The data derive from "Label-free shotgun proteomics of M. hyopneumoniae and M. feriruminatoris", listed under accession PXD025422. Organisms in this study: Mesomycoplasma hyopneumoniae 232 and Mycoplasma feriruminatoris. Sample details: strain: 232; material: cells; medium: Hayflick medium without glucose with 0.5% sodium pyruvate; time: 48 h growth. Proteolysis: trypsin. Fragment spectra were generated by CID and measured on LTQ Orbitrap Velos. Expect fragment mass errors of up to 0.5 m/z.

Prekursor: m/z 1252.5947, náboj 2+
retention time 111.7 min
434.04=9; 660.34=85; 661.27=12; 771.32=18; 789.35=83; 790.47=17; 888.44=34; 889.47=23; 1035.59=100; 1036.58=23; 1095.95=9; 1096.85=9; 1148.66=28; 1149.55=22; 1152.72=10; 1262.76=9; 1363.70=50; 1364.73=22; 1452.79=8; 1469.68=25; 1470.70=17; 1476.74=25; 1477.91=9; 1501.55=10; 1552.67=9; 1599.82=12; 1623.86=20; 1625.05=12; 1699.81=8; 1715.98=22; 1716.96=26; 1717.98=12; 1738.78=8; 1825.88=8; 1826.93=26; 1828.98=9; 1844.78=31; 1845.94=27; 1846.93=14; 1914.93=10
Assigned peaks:
y6	660.34
y7-H2O	771.32
y7	789.35
y7 isotope	790.47
y8	888.44
y8 isotope	889.47
y9	1035.59
y9 isotope	1036.58
y19++	1095.95
y10	1148.66
y10 isotope	1149.55
y20++	1152.72
y11	1262.76
y12	1363.70
y12 isotope	1364.73
b13-NH3	1452.79
b13	1469.68
b13 isotope	1470.70
y13	1476.74
y13 isotope	1477.91
b14-NH3	1599.82
y14	1623.86
y14 isotope	1625.05
b15	1715.98
b15 isotope	1716.96
y15	1738.78
y16	1825.88
b16-H2O	1826.93
b16	1844.78
b16 isotope	1845.94
Top candidate: VTLYN[+0.9840]SSDFITNLFVEPEGSDR
Posterior probability: 0.90
Modifications: deamidation on N5
Chemical formula: C111H166N26O40
Monoisotopic mass: 2503.1755 Da
Precursor mass error: -0.2 ppm
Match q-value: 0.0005
Neutral mass: 2503.175 Da
Order not fixed by the main ion series: V1-T2, Y4-S6, P17-R22